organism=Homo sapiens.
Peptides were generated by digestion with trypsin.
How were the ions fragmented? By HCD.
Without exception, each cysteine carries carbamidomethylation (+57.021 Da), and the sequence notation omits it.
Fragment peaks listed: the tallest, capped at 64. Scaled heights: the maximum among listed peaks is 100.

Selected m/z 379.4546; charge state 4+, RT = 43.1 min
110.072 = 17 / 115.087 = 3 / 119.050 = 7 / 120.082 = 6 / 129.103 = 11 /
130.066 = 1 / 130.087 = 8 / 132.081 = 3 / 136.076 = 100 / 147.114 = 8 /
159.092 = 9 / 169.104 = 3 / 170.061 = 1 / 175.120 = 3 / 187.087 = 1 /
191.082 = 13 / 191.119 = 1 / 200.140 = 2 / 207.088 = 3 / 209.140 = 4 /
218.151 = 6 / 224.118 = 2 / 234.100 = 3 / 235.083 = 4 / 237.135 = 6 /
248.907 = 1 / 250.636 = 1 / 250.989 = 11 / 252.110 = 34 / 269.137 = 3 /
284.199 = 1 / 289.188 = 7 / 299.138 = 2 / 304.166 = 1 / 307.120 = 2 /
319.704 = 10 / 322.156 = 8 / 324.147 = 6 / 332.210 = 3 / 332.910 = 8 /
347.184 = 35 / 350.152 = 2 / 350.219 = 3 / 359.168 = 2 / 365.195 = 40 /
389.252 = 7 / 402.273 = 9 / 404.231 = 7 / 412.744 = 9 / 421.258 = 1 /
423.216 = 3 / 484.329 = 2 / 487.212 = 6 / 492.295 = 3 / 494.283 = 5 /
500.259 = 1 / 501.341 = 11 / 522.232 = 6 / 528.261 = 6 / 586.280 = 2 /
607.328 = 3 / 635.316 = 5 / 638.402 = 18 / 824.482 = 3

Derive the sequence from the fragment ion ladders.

Given a precursor m/z of 379.4546 and a charge of 4+, the neutral mass equals 1513.789 Da.

y fragments, read from the C-terminus, starting with one water and one proton (19.018):
y1 147.114: +128.096 = K
y2 218.151: +71.037 = A
y3 289.188: +71.037 = A
y4 402.273: +113.085 = L/I
y5 501.341: +99.068 = V
y6 638.402: +137.061 = H
y7 824.482: +186.080 = W
Subtracting the last y ion from MH+: 690.31 = residues not identified by this step

b ions, from the N-terminus, starting at a proton (1.007):
b2 252.110: +251.103 = possibly H + N
b3 365.195: +113.085 = L/I
b4 528.261: +163.066 = Y

Joining the ladders at b 528.261 and y 824.482: 163.06 = Y

From these steps alone: <251.103>LYYWHVLAAK. Mass does not tell L from I, so L stands for either.

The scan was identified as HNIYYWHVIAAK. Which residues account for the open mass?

251.103 = HN (calculated 251.102)
Its calculated mass is 1513.783 Da, and the precursor gives 1513.789.

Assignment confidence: near certain
Fragment ions:
147.11: y1
218.15: y2
289.19: y3
402.27: y4
501.34: y5
638.40: y6
319.70: y6²⁺
824.48: y7
412.74: y7²⁺
252.11: b2
365.20: b3
528.26: b4
129.10: y1-H2O
130.09: y1-NH3
200.14: y2-H2O
404.23: y7-NH3²⁺
234.10: b2-H2O
235.08: b2-NH3
347.18: b3-H2O
224.12: a2
209.14: int HV-CO
237.14: int HV
284.20: int VIA
322.16: int YW-CO
324.15: int WH
350.15: int YW
350.22: int HVI
421.26: int HVIA
423.22: int WHV
487.21: int YWH
586.28: int YWHV
110.07: immonium H
136.08: immonium Y
159.09: immonium W